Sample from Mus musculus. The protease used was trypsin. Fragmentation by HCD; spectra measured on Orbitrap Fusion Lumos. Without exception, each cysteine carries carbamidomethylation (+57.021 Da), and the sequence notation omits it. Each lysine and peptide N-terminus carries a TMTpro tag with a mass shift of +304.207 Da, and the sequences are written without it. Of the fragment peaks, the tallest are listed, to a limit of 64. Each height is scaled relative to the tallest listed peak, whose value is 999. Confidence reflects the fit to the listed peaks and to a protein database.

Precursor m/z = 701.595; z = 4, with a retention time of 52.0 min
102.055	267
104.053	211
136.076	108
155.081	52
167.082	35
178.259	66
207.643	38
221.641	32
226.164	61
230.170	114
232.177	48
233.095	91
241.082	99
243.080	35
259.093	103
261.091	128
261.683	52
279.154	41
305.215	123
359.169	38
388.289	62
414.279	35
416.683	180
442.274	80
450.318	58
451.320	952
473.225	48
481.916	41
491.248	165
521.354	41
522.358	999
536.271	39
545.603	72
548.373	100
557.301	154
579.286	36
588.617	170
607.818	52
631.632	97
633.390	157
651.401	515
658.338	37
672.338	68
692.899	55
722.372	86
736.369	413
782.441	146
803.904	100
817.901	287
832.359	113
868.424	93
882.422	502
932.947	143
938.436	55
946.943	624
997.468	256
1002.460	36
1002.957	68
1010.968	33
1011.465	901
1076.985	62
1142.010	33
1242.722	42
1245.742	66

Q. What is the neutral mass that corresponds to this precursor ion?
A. The calculation (m/z − 1.00728) × 4 returns 2802.351 Da.

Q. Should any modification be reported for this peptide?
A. Negative.

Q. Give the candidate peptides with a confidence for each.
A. HDCDLLREQYEEEMEAK (prob. 99%)

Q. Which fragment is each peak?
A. 451.32 y1; 226.16 y1^2+; 522.36 y2; 261.68 y2^2+; 651.40 y3; 782.44 y4; 442.27 b1; 221.64 b1^2+; 557.30 b2; 279.15 b2^2+; 359.17 b3^2+; 832.36 b4; 416.68 b4^2+; 473.23 b5^2+; 607.82 b7^2+; 672.34 b8^2+; 736.37 b9^2+; 491.25 b9^3+; 817.90 b10^2+; 545.60 b10^3+; 882.42 b11^2+; 588.62 b11^3+; 946.94 b12^2+; 631.63 b12^3+; 1011.47 b13^2+; 1076.99 b14^2+; 633.39 y3-18; 938.44 b12-17^2+; 1002.46 b13-18^2+; 1002.96 b13-17^2+; 414.28 a1; 233.10 int. EM-28; 241.08 int. EE-18; 243.08 int. EM-18; 259.09 int. EE; 261.09 int. EM; 102.06 immonium E; 104.05 immonium M; 136.08 immonium Y; 305.22 tag ion